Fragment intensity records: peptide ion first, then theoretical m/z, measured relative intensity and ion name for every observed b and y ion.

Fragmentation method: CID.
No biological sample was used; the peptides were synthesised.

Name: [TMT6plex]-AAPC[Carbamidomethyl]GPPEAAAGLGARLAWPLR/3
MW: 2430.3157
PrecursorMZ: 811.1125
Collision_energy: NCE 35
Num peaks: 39
301.207 9 b1
372.244 15 b2
385.256 3 y3
456.282 2 y7++
491.801 1 y8++
520.312 1 y9++
571.335 5 y4
576.854 4 y10++
605.364 2 y11++
629.328 5 b4
642.372 3 y5
676.401 2 y13++
686.349 14 b5
711.920 13 y14++
755.456 5 y6
776.441 2 y15++
783.402 14 b6
824.968 2 y16++
838.941 3 b16++
873.494 10 y17++
880.455 1 b7
895.483 4 b17++
902.005 13 y18++
911.557 1 y7
931.001 7 b18++
982.020 3 y19++
982.594 7 y8
1009.497 9 b8
1024.041 15 b19++
1030.547 100 y20++
1039.616 2 y9
1066.065 28 y21++
1072.567 3 b20++
1080.535 2 b9
1129.109 26 b21++
1151.572 1 b10
1152.700 1 y10
1222.609 2 b11
1392.714 1 b13

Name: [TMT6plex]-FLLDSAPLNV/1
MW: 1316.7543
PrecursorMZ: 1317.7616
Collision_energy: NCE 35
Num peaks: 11
377.239 2 b1
442.266 1 y4
490.323 8 b2
603.407 12 b3
718.434 69 b4
805.466 38 b5
876.503 100 b6
941.530 1 y9
973.556 4 b7
1086.640 16 b8
1200.683 30 b9

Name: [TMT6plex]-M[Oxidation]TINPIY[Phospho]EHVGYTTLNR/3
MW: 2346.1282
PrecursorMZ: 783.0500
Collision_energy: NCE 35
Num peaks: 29
377.206 1 b1
402.246 1 y3
478.253 1 b2
503.294 3 y4
530.780 5 y9++
591.337 3 b3
595.302 1 y10++
604.341 4 y5
705.380 10 b4
712.828 18 b9++
716.816 4 y11++
762.362 100 b10++
767.405 7 y6
773.359 3 y12++
790.873 1 b11++
821.885 7 y13++
824.426 40 y7
872.404 3 b12++
878.906 4 y14++
915.517 3 b6
923.495 15 y8
935.448 2 y15++
985.972 2 y16++
1060.553 5 y9
1087.016 3 b16++
1158.547 2 b7
1189.596 4 y10
1287.589 6 b8
1432.626 2 y11

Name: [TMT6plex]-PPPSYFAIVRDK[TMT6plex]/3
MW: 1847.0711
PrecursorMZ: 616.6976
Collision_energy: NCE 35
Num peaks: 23
188.642 4 y1++
373.740 2 y4++
376.276 39 y1
430.282 5 y5++
465.800 4 y6++
491.303 21 y2
539.335 4 y7++
608.361 25 b4
647.404 2 y3
664.382 5 y9++
679.395 19 b10++
712.909 21 y10++
736.909 35 b11++
746.472 28 y4
761.435 100 y11++
771.424 21 b5
859.556 4 y5
918.492 4 b6
989.529 14 b7
1077.662 5 y7
1102.613 2 b8
1424.810 4 y10
1521.863 5 y11

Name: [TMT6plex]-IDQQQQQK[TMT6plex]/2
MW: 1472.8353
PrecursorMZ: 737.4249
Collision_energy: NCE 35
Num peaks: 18
343.254 17 b1
376.276 42 y1
380.729 3 y4++
444.759 5 y5++
458.281 100 b2
504.334 14 y2
508.788 3 y6++
566.301 12 y7++
586.340 22 b3
632.393 30 y3
714.398 69 b4
760.451 17 y4
842.457 19 b5
888.510 19 y5
970.516 19 b6
1016.569 84 y6
1098.574 21 b7
1131.596 42 y7

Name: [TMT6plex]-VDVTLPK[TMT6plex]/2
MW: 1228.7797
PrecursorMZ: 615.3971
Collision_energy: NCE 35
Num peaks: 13
329.239 15 b1
376.276 10 y1
444.266 78 b2
451.281 4 y6++
473.328 100 y2
543.334 31 b3
586.413 15 y3
644.382 23 b4
687.460 28 y4
757.466 46 b5
786.529 52 y5
854.518 7 b6
901.556 26 y6

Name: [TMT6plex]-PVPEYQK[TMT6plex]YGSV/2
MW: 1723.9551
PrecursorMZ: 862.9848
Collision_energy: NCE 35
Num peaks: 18
327.223 1 b1
425.203 2 y4
426.291 45 b2
650.343 22 y9++
650.887 12 b7++
652.387 15 b4
732.419 27 b8++
760.929 21 b9++
782.461 10 y5
804.445 21 b10++
815.450 6 b5
910.520 5 y6
943.509 6 b6
1073.583 19 y7
1202.625 3 y8
1299.678 100 y9
1300.767 51 b7
1398.747 4 y10

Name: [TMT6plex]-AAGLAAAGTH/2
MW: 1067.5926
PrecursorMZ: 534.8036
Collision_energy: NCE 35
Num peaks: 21
156.077 18 y1
257.124 12 y2
301.207 12 b1
314.146 20 y3
320.674 4 y7++
349.185 5 y8++
372.244 10 b2
384.704 2 y9++
385.183 29 y4
429.266 10 b3
456.220 18 y5
527.257 9 y6
542.350 10 b4
613.387 38 b5
640.341 3 y7
684.424 52 b6
697.363 3 y8
755.461 47 b7
768.400 3 y9
812.483 35 b8
913.530 100 b9

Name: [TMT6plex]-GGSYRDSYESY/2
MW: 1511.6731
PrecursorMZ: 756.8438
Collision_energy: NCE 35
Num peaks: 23
269.113 3 y2
287.192 2 b1
344.213 2 b2
375.708 7 b5++
398.156 1 y3
431.245 5 b3
433.222 48 b6++
476.738 6 b7++
558.270 11 b8++
594.308 8 b4
613.752 4 y10++
622.791 100 b9++
648.251 2 y5
666.307 51 b10++
750.410 2 b5
865.437 9 b6
919.379 2 y7
952.469 2 b7
1082.443 3 y8
1115.532 3 b8
1169.475 1 y9
1226.496 3 y10
1244.574 5 b9